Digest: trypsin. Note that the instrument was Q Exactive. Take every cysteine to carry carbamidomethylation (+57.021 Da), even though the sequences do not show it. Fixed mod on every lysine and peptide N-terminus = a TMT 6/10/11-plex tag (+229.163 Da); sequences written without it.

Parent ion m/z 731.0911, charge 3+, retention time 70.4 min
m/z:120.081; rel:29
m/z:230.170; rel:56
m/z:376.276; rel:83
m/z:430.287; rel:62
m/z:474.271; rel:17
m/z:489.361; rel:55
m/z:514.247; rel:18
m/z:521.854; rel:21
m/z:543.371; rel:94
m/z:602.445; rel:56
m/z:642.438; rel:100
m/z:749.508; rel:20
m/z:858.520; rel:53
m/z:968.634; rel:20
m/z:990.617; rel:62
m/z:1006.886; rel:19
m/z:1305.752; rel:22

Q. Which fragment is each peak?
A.
m/z 376.276: y1+
m/z 489.361: y2+
m/z 602.445: y3+
m/z 749.508: y4+
m/z 990.617: y7+
m/z 430.287: b2+
m/z 543.371: b3+
m/z 642.438: b4+
m/z 858.520: b6+
m/z 120.081: immonium F
m/z 230.170: cleaved tag

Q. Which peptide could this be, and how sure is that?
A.
1. TVIVTDSQQPGSFLLK (99%)

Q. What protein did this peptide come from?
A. Medium-chain acyl-CoA ligase ACSF2, mitochondrial (acsf2, Q0P4F7), residues 209 to 224.